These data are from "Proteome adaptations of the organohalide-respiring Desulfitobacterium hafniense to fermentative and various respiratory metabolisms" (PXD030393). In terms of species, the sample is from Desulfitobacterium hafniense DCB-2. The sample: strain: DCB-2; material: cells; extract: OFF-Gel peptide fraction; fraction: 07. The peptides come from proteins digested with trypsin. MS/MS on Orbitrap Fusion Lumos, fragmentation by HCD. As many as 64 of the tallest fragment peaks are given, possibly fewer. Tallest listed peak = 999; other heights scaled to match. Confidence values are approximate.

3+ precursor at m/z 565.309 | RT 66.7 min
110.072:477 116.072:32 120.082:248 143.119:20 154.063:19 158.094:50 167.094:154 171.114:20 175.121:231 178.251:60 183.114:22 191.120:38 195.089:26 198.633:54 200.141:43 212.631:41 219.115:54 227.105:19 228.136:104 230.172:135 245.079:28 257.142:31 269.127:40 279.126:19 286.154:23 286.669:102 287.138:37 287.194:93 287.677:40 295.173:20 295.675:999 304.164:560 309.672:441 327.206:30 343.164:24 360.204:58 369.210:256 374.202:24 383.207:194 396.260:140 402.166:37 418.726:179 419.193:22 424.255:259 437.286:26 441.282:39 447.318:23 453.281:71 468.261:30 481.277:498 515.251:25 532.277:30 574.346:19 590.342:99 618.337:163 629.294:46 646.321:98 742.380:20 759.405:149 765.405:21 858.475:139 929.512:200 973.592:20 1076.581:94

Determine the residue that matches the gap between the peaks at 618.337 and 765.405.
Gap: 147.068 | Match: phenylalanine (F) | Residue mass: 147.068

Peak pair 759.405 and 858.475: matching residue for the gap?
Difference 99.070, in line with valine (V) (residue mass 99.068).

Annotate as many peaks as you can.
175.12 [y1], 304.16 [y2], 419.19 [y3], 532.28 [y4], 646.32 [y5], 759.41 [y6], 858.48 [y7], 929.51 [y8], 1076.58 [y9], 287.19 [b1], 424.26 [b2], 212.63 [b2++], 481.28 [b3], 618.34 [b4], 309.67 [b4++], 765.41 [b5], 383.21 [b5++], 418.73 [b6++], 468.26 [b7++], 158.09 [y1-NH3], 286.15 [y2-H2O], 287.14 [y2-NH3], 402.17 [y3-NH3], 515.25 [y4-NH3], 629.29 [y5-NH3], 742.38 [y6-NH3], 374.20 [b5-H2O++], 396.26 [a2], 453.28 [a3], 590.34 [a4], 143.12 [int(AV-CO)], 167.09 [int(HG-CO)], 171.11 [int(AV)], 191.12 [int(FA-CO)], 195.09 [int(HG)], 200.14 [int(LN-CO)], 219.12 [int(FA)], 228.14 [int(LN)], 245.08 [int(DE)], 327.21 [int(VLN)], 343.16 [int(NLD)], 110.07 [imm H], 120.08 [imm F], 230.17 [whole tag]

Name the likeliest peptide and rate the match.
[+229.1629]-GHGHFAVLNLDER
Match confidence: 99%

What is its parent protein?
Xanthine dehydrogenase (Dhaf_3138, B8G0A0), residues 175 to 187.

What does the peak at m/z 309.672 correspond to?
The ion b4++ accounts for m/z 309.672: the first 4 residues (GHGH), charge 2+.

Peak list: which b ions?
b1, b2, b3, b4, b5, b6 and b7.